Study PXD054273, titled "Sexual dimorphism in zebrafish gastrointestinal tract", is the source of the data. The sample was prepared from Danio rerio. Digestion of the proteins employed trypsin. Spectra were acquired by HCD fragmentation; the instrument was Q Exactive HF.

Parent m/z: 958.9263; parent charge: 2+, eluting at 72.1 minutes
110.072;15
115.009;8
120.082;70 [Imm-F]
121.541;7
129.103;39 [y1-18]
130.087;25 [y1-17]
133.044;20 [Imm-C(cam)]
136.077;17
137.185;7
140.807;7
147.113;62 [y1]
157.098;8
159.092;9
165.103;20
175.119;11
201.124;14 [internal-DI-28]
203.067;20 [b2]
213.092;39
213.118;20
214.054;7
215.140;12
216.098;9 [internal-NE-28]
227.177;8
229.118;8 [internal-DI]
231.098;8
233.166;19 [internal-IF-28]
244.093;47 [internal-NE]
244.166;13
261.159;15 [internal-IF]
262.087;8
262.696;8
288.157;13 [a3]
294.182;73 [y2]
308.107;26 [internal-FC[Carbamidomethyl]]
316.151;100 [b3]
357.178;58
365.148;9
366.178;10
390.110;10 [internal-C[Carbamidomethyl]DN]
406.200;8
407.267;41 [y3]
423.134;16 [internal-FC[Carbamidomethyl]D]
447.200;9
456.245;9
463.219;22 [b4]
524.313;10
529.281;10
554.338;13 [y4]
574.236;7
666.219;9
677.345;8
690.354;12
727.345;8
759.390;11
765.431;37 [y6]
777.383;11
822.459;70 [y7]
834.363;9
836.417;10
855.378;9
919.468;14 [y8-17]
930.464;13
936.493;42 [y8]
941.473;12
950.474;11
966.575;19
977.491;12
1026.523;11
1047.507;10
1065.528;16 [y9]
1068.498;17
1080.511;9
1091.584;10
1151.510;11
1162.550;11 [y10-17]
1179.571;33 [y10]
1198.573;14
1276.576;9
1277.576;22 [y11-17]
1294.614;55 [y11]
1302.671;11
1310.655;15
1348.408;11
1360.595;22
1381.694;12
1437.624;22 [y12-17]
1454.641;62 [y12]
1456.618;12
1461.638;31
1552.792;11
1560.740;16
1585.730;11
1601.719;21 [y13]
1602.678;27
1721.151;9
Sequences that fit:
1) SDIFC[Carbamidomethyl]DNENGPNFLFK (firm)
PTMs: carbamidomethylation on C5 | Molecular formula: C85H121N21O28S | Monoisotopic mass: 1915.8411 Da | Precursor mass error: -1.6 ppm | Matched intensity: 57% | Cleavages seen: 13 of 15 | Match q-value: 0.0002 | From protein: Cartilage acidic protein 1a isoform X1 (crtac1a, A0A8M9Q5Y3) | Protein positions: 242-257 | Organism: Danio rerio | Observed mass: 1915.838 Da | Stretches of unproven order: S1-D2, P11-N12